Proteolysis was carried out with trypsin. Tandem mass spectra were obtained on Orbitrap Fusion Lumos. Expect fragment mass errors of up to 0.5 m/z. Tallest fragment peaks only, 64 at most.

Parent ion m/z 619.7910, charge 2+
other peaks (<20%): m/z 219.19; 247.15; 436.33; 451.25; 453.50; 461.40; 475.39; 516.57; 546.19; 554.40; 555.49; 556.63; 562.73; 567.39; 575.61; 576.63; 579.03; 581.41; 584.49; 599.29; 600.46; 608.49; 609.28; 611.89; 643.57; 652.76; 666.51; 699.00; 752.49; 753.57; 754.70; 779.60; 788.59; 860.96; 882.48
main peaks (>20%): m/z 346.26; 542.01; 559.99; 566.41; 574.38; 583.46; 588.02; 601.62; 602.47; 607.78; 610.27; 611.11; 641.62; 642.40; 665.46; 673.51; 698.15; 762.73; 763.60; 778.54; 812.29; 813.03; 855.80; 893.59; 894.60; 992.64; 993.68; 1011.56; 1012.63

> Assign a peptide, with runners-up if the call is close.
* M(ox)VVDLVDM(ox)ER 99%

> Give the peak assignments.
| m/z | ion |
|---|---|
| 451.25 | y3 |
| 566.41 | y4 |
| 665.46 | y5 |
| 778.54 | y6 |
| 893.59 | y7 |
| 992.64 | y8 |
| 247.15 | b2 |
| 346.26 | b3 |
| 461.40 | b4 |
| 574.38 | b5 |
| 673.51 | b6 |
| 788.59 | b7 |
| 219.19 | a2 |
| 611.11 | precursor-H2O²⁺ |
| 567.39 | y4 13C |
| 666.51 | y5 13C |
| 779.60 | y6 13C |
| 894.60 | y7 13C |
| 993.68 | y8 13C |

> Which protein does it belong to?
dynamin GTPase (SELMODRAFT_171046, D8RFP1), residues 471 to 480; the same sequence is also encoded elsewhere (other genes: 3).

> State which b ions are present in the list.
b2, b3, b4, b5, b6 and b7.

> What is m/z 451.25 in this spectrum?
The peak at m/z 451.25 is the ion y3, which here means the last 3 residues (MER), charge 1+.

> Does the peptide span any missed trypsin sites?
None were missed.